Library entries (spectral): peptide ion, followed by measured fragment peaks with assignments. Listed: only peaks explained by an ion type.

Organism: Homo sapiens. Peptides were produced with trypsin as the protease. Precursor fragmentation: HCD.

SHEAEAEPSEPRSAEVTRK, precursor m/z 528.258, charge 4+
  (102.05, 34%) (Imm-E)
  (173.09, 2%) (internal EA-CO)
  (201.09, 5%) (internal EA)
  (225.10, 13%) (b2)
  (277.61, 3%) (b5++)
  (314.13, 2%) (internal EPS)
  (354.14, 10%) (b3)
  (425.18, 9%) (b4)
  (452.91, 30%) (y12+++)
  (503.32, 3%) (y4)
  (522.30, 28%) (y9++)
  (526.22, 2%) (a5)
  (554.22, 27%) (b5)
  (586.82, 8%) (y10++)
  (597.26, 4%) (a6)
  (607.25, 4%) (b6-H2O)
  (625.26, 37%) (b6)
  (630.34, 34%) (y11++)
  (669.86, 7%) (y12-H2O++)
  (678.86, 100%) (y12++)
  (734.38, 6%) (y13-H2O++)
  (743.38, 5%) (y13++)
  (754.30, 14%) (b7)
  (778.90, 3%) (y14++)
  (779.40, 4%) (y14++ 13C)
Chance of being right: 99%

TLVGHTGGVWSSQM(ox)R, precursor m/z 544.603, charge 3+
  (110.07, 11%) (Imm-H)
  (159.09, 74%) (Imm-W)
  (175.12, 7%) (y1)
  (187.14, 100%) (a2)
  (195.09, 8%) (internal GH)
  (215.14, 26%) (b2)
  (294.16, 12%) (internal VGH)
  (386.21, 7%) (y3-CH4SO)
  (395.20, 8%) (internal VGHT)
  (397.17, 10%) (y6-NH3++)
  (450.21, 11%) (y3)
  (473.25, 29%) (y4-CH4SO)
  (537.24, 31%) (y4)
  (560.28, 61%) (y5-CH4SO)
  (609.33, 7%) (b6)
  (624.28, 69%) (y5)
  (677.33, 10%) (y13-CH4SO++)
  (700.33, 8%) (y13-H2O++)
  (705.37, 10%) (b8-H2O)
  (709.33, 19%) (y13++)
  (723.38, 26%) (b8)
  (746.36, 26%) (y6-CH4SO)
  (804.43, 11%) (b9-H2O)
  (810.35, 22%) (y6)
  (822.44, 40%) (b9)
  (959.47, 10%) (y9-CH4SO)
  (1023.47, 8%) (y9)
  (1060.51, 8%) (y10-CH4SO)
  (1124.50, 8%) (y10)
Chance of being right: 99%

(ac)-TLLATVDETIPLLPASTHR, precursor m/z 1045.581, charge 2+
  (175.12, 11%) (y1)
  (211.14, 5%) (internal IP)
  (215.14, 6%) (internal TI)
  (229.16, 6%) (a2)
  (257.15, 15%) (b2)
  (370.23, 18%) (b3)
  (441.27, 13%) (b4)
  (524.31, 25%) (b5-H2O)
  (542.32, 11%) (b5)
  (623.38, 30%) (b6-H2O)
  (668.35, 46%) (y6)
  (781.43, 4%) (y7)
  (885.45, 4%) (b8)
  (968.50, 27%) (b9-H2O)
  (991.57, 100%) (y9)
  (1081.57, 13%) (b10-H2O)
  (1104.65, 13%) (y10)
  (1205.71, 12%) (y11)
  (1449.77, 23%) (y13)
  (1548.82, 11%) (y14)
  (1649.90, 4%) (y15)
Chance of being right: 99%